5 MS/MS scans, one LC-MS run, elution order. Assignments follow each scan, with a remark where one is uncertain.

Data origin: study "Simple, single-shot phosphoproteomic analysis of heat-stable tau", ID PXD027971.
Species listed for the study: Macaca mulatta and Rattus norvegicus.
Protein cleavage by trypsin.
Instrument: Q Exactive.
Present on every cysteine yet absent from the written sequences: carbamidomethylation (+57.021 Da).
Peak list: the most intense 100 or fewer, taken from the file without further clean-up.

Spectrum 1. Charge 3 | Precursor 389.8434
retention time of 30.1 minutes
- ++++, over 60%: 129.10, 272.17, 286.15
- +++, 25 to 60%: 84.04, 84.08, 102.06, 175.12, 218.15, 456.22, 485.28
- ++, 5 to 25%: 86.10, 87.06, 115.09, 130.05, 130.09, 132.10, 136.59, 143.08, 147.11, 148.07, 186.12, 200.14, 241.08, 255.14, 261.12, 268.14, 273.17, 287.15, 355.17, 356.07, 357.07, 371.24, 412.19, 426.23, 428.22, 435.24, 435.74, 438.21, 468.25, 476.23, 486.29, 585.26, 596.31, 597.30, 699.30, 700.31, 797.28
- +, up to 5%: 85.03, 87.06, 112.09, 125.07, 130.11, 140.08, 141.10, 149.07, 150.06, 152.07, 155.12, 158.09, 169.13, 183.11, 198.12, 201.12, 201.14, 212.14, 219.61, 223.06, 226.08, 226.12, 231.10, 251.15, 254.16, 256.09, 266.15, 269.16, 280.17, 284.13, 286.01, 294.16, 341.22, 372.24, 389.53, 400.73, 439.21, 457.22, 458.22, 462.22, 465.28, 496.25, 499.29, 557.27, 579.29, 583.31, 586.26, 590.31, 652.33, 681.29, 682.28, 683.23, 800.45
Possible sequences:
#1 RES[+79.9663]TENVPR [90%]
#2 REST[+79.9663]ENVPR [5%]
Positional isomers that this scan does not fully resolve.
Identified fragments (best match):
y1	175.12
y2	272.17
y2(2+)	136.59
y3	371.24
y3(2+)	186.12
y4	485.28
b2	286.15
b5	683.23
b6	797.28
y1-NH3	158.09
y2-H2O	254.16
y2-NH3	255.14
y4-NH3	468.25
y5-H2O	596.31
y5-NH3	597.30
b2-H2O	268.14
b3-H3PO4	355.17
b4-H3PO4	456.22
b5-H3PO4	585.26
b6-H3PO4	699.30
TE internal	231.10
immonium E-H2O	84.04
immonium N	87.06
immonium E	102.06
immonium R-NH3	112.09
y2 13C	273.17
b2 13C	287.15
y3 13C	372.24
b4-H3PO4 13C	457.22
y4 13C	486.29
b5-H3PO4 13C	586.26
b6-H3PO4 13C	700.31

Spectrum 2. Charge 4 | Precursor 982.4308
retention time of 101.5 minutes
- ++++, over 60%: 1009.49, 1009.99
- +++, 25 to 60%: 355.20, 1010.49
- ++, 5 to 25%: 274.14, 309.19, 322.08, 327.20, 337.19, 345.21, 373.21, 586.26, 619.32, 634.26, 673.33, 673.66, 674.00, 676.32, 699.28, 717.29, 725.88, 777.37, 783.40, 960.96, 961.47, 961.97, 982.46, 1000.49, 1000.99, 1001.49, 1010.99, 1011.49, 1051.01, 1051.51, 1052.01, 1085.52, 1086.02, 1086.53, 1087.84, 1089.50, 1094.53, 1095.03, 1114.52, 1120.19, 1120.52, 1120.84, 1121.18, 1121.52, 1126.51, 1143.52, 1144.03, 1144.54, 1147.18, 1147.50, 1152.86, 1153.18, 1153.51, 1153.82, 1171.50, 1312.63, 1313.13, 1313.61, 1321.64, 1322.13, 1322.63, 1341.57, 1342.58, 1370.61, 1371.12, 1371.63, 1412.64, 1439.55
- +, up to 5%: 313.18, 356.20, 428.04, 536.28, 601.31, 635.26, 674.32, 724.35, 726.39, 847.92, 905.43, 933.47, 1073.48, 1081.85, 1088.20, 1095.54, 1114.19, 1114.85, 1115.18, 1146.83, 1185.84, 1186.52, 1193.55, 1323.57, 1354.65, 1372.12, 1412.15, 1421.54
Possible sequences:
#1 ATTVPGS[+79.9663]PS[+79.9663]KTPEEVST[+79.9663]PPEEDRLYLQTPTSSER [80%]
#2 ATTVPGS[+79.9663]PSKT[+79.9663]PEEVS[+79.9663]TPPEEDRLYLQTPTSSER [5%]
#3 something else [15%]
Positional isomers that this scan does not fully resolve.
Identified fragments (best match):
y6	676.32
y7	777.37
y8	905.43
y12(2+)	725.88
y13(2+)	783.40
y14(2+)	847.92
y16(2+)	960.96
y17(2+)	1009.49
y17(3+)	673.33
y19(2+)	1143.52
y23(2+)	1370.61
b3	274.14
b4	373.21
y9-H2O	1000.49
y17-NH3(2+)	1000.99
y18-H3PO4(2+)	1051.01
y19-H3PO4(2+)	1094.53
y23-H3PO4(2+)	1321.64
y24-H2O(2+)	1412.15
y24-NH3(2+)	1412.64
b4-H2O	355.20
b11-H3PO4	1089.50
b12-NH3(2+)	634.26
a4	345.21
KTP-H2O internal	309.19
PGS[+79.9663] internal	322.08
KTP internal	327.20
b4-H2O 13C	356.20
y17(3+) 13C	673.66
y17(3+) 13C2	674.00
y12(2+) 13C	726.39
y16(2+) 13C	961.47
y16(2+) 13C2	961.97
y17-NH3(2+) 13C	1001.49
y17(2+) 13C	1009.99
y17(2+) 13C2	1010.49
y17(2+) 13C3	1010.99
y18-H3PO4(2+) 13C	1051.51
y18-H3PO4(2+) 13C2	1052.01
y19-H3PO4(2+) 13C	1095.03
y19-H3PO4(2+) 13C2	1095.54
y19(2+) 13C	1144.03
y23-H3PO4(2+) 13C	1322.13
y23-H3PO4(2+) 13C2	1322.63

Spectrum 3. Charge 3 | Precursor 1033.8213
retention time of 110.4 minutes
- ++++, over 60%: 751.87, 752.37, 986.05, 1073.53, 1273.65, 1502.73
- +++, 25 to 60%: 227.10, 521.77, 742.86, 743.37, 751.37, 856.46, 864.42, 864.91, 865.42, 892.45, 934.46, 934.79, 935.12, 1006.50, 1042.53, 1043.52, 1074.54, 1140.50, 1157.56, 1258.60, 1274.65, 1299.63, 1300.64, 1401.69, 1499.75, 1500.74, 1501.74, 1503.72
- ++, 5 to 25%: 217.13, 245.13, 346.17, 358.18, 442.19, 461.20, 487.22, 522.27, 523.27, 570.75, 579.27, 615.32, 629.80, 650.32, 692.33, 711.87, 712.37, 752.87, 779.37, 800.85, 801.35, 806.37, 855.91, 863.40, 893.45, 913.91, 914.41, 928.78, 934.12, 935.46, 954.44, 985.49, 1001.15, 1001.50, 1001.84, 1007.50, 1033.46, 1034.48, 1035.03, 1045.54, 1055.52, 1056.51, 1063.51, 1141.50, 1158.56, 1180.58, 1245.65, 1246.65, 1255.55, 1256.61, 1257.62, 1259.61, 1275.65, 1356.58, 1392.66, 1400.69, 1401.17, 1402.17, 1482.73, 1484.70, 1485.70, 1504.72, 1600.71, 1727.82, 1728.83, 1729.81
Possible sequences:
#1 VTPSQEHLNGPLPEPFTN[+0.9840]GEIQKENS[+79.9663]R [90%]
Identified fragments:
y7	954.44
y9	1140.50
y9(2+)	570.75
y10	1255.55
y11	1356.58
y13	1600.71
y13(2+)	800.85
y15(2+)	913.91
b7	779.37
b8	892.45
b9	1006.50
b10	1063.51
b12	1273.65
b14	1499.75
y3-H3PO4	358.18
y4-H3PO4	487.22
y5-H3PO4	615.32
y6-H3PO4	743.37
y7-H3PO4	856.46
y8-H3PO4	985.49
y9-H3PO4	1042.53
y9-H3PO4(2+)	521.77
y10-H3PO4	1157.56
y11-H3PO4	1258.60
y11-H3PO4(2+)	629.80
y13-H3PO4	1502.73
y13-H3PO4(2+)	751.87
y15-H3PO4	1728.83
y15-H3PO4(2+)	864.91
y19-H3PO4(2+)	1055.52
y21-H3PO4(2+)	1180.58
y25-H3PO4(2+)	1401.17
b12-NH3	1256.61
b14-NH3	1482.73
a7	751.37
precursor-H3PO4(3+)	1001.15
PF-CO internal	217.13
PE internal	227.10
PF internal	245.13
PFT internal	346.17
PSQE internal	442.19
PFTN[+0.9840] internal	461.20
PSQEHL internal	692.33
y9-H3PO4(2+) 13C	522.27
y13-H3PO4(2+) 13C	752.37
y13-H3PO4(2+) 13C2	752.87
y13(2+) 13C	801.35
y15-H3PO4(2+) 13C	865.42
b8 13C	893.45
y15(2+) 13C	914.41
b9 13C	1007.50
y9-H3PO4 13C	1043.52
y9 13C	1141.50
y10-H3PO4 13C	1158.56
b12-NH3 13C	1257.62
y11-H3PO4 13C	1259.61
b12 13C	1274.65
b12 13C2	1275.65
b14 13C	1500.74
b14 13C2	1501.74
y13-H3PO4 13C	1503.72
y13-H3PO4 13C2	1504.72

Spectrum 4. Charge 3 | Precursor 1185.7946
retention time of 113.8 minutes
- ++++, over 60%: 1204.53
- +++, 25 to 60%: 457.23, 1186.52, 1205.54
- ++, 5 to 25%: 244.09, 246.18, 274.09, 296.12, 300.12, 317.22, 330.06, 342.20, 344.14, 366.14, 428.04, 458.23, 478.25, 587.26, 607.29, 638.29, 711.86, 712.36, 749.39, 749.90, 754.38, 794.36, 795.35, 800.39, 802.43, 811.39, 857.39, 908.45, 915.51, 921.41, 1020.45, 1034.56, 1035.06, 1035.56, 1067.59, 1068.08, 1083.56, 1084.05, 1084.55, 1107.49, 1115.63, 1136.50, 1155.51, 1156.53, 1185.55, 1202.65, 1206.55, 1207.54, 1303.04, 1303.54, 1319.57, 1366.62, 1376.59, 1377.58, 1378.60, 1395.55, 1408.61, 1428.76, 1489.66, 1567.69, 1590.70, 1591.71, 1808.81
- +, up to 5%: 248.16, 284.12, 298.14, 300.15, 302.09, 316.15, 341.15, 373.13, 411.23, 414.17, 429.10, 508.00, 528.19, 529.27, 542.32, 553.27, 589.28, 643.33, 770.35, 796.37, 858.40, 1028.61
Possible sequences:
#1 LLDDIS[+79.9663]NGYDDS[+79.9663]EDGGHTLGDPSYSYETTEK via the M+2 peak [55%]
#2 LLDDIS[+79.9663]N[+0.9840]GY[+79.9663]DDSEDGGHTLGDPSYSYETTEK via the M+1 peak [20%]
#3 LLDDISNGY[+79.9663]DDS[+79.9663]EDGGHTLGDPSYSYETTEK via the M+2 peak [10%]
#4 LLDDIS[+79.9663]NGY[+79.9663]DDSEDGGHTLGDPSYSYETTEK via the M+2 peak [10%]
Identified fragments (best match):
y4	478.25
y5	607.29
y6	770.35
y7	857.39
y8	1020.45
y9	1107.49
y10	1204.53
y11	1319.57
y12	1376.59
y13	1489.66
y14	1590.70
y17(2+)	921.41
b3	342.20
b4	457.23
y5-H2O	589.28
y24-H3PO4(2+)	1303.04
DPS internal	300.12
LDD internal	344.14
b4 13C	458.23
y7 13C	858.40
y10 13C	1205.54
y24-H3PO4(2+) 13C	1303.54
y12 13C	1377.58
y14 13C	1591.71

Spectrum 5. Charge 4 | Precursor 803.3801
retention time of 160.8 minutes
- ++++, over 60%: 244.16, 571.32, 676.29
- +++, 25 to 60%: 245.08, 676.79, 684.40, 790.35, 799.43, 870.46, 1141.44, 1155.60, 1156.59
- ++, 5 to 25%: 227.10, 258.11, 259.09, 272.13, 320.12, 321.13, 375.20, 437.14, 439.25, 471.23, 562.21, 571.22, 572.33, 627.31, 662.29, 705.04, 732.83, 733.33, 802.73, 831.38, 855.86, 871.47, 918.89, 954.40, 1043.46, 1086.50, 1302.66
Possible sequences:
#1 RN[+0.9840]GAAGPHS[+79.9663]PDPLLDEQAFGDLADLPVMPK via the M+1 peak [90%]
Identified fragments:
y2	244.16
y3	375.20
y5	571.32
y6	684.40
y7	799.43
y8	870.46
y11	1155.60
y12	1302.66
b2	272.13
b5	471.23
b11	1141.44
b11(2+)	571.22
b13(2+)	676.29
b14(2+)	732.83
b15(2+)	790.35
b17(2+)	918.89
b18(2+)	954.40
b9-H3PO4	831.38
b11-H3PO4	1043.46
b11-H2O(2+)	562.21
DE internal	245.08
EQ internal	258.11
FGD internal	320.12
DPLL internal	439.25
y5 13C	572.33
b13(2+) 13C	676.79
b14(2+) 13C	733.33
y8 13C	871.47
y11 13C	1156.59